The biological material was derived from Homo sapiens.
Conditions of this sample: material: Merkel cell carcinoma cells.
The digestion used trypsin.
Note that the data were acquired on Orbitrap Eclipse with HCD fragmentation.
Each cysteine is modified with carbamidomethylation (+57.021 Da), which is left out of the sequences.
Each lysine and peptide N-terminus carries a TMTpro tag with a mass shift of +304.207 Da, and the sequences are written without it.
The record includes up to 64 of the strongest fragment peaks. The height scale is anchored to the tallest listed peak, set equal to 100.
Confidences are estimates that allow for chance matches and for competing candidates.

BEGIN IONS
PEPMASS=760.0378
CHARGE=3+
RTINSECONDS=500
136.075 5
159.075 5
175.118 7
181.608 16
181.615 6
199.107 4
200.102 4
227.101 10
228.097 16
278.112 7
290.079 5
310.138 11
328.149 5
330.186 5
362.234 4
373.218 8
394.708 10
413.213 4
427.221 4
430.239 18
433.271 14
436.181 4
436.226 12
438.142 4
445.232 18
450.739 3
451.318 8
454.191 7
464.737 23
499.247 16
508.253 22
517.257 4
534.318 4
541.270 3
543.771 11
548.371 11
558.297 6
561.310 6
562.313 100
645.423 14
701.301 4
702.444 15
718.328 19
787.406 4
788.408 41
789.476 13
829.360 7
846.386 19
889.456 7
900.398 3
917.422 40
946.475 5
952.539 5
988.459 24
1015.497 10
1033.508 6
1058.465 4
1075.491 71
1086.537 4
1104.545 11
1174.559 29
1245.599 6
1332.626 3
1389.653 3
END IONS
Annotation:
- 175.118: y1
- 373.218: y3
- 430.239: y4
- 558.297: y5
- 718.328: y6
- 846.386: y7
- 917.422: y8
- 988.459: y9
- 1075.491: y10
- 1174.559: y11
- 1245.599: y12
- 1332.626: y13
- 1389.653: y14
- 362.234: b1
- 433.271: b2
- 562.313: b3
- 788.408: b5
- 889.456: b6
- 946.475: b7
- 1033.508: b8
- 1104.545: b9
- 413.213: y4-NH3
- 541.270: y5-NH3
- 701.301: y6-NH3
- 829.360: y7-NH3
- 900.398: y8-NH3
- 1058.465: y10-NH3
- 1015.497: b8-H2O
- 1086.537: b9-H2O
- 534.318: a3
- 159.075: internal-TG
- 199.107: internal-PT
- 200.102: internal-AQ
- 227.101: internal-EP
- 310.138: internal-PET-H2O
- 328.149: internal-PET
Call: GAEPETGSAVSAAQCQGPTR (0.99)
Mods: only the fixed ones; Bond coverage: 17 of 19; Protein match: Isoform 2 of Translation initiation factor eIF2B subunit delta (EIF2B4, Q9UI10-2); Protein's organism: Homo sapiens; Observed mass: 2277.092 Da; Order not fixed by the main ion series: P4-E5, P18-T19